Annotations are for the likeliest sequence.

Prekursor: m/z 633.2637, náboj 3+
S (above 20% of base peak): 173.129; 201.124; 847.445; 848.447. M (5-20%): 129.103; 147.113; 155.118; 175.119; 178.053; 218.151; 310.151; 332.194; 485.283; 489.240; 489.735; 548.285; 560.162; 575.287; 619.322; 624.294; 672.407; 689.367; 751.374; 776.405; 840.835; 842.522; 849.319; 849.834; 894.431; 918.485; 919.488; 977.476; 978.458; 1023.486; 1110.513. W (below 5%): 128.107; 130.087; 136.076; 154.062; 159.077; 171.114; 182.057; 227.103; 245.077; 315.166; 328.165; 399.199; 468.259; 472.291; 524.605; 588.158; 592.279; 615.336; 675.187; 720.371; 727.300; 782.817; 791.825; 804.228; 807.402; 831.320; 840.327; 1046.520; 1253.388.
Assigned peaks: 173.129 (a2); 201.124 (b2); 849.319 (y16^2); 1110.513 (y11); 129.103 (y1-H2O); 218.151 (y2); 332.194 (y3); 619.322 (y6); 894.431 (y9); 147.113 (y1); 840.835 (b16^2); 548.285 (y5); 624.294 (y12^2); 1023.486 (y10); 840.327 (y16-H2O^2); 727.300 (y14^2); 315.166 (y3-NH3); 791.825 (y15^2); 720.371 (y7); 782.817 (y15-H2O^2); 130.087 (y1-NH3); 807.402 (y8); 245.077 (internal-DE)
What it could be: {"SLDECCHSESSTACLNAK": 0.99}
Mods: none; Molecular formula: C73H120N22O31S3; Precursor mass error: +2.1 ppm; Explained intensity: 47%; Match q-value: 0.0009; Organism: Bos taurus; Order not shown by the fragments: S1-L2, C14-L15

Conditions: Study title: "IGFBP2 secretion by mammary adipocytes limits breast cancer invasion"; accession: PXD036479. Material from Homo sapiens was analysed. Sample conditions: material: conditioned medium; extract: GFP-trap immunoprecipitation after DTBP cross-linking. Cleaved with trypsin. The measurements used Q Exactive HF as the mass spectrometer and HCD for fragmentation.